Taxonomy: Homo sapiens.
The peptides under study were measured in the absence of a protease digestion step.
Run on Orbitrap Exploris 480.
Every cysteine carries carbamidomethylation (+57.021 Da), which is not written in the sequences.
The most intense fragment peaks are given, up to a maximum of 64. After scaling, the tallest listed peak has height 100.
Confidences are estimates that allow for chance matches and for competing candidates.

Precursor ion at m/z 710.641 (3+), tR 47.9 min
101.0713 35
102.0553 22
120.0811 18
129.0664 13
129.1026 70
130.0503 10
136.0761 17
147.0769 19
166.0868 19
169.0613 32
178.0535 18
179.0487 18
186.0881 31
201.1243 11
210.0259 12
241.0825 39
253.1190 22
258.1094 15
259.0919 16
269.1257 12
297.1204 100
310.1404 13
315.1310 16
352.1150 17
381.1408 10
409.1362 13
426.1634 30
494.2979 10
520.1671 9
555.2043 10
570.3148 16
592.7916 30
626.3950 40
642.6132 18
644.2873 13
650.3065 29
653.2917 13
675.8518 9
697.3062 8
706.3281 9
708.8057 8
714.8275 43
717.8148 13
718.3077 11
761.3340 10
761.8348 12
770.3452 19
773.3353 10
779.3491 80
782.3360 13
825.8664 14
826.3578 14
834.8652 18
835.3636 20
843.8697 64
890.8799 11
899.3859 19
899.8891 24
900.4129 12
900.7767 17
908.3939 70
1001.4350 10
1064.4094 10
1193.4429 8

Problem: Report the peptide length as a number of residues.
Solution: 18 residues long.

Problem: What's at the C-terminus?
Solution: Phenylalanine, symbol F.

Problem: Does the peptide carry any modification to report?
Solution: Nope.

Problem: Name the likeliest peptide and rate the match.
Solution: EGQEEEEDNRDSSMKLSF 0.99

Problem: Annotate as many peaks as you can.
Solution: 101.0713: immonium Q; 102.0553: a1; 120.0811: immonium F; 166.0868: y1; 169.0613: b2-H2O; 186.0881: GQ internal; 201.1243: LS internal; 241.0825: EE-H2O internal; 253.1190: y2; 258.1094: QE internal; 259.0919: EE internal; 297.1204: b3-H2O; 315.1310: b3; 426.1634: b4-H2O; 494.2979: y4; 555.2043: b5-H2O; 592.7916: y10²⁺; 650.3065: y11²⁺; 714.8275: y12²⁺; 770.3452: y13-H2O²⁺; 779.3491: y13²⁺; 834.8652: y14-H2O²⁺; 835.3636: y14-NH3²⁺; 843.8697: y14²⁺; 899.3859: y15-H2O²⁺; 899.8891: y15-H2O²⁺ isotope; 908.3939: y15²⁺

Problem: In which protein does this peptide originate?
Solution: Chromogranin-A (CHGA, P10645), residues 359 to 376.

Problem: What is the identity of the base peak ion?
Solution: The ion at m/z 297.1204 is b3-H2O, corresponding to the first 3 residues (EGQ), charge 1+ after loss of water.

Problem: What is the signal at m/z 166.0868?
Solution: You are looking at y1 at m/z 166.0868, which corresponds to the last residue (F), charge 1+.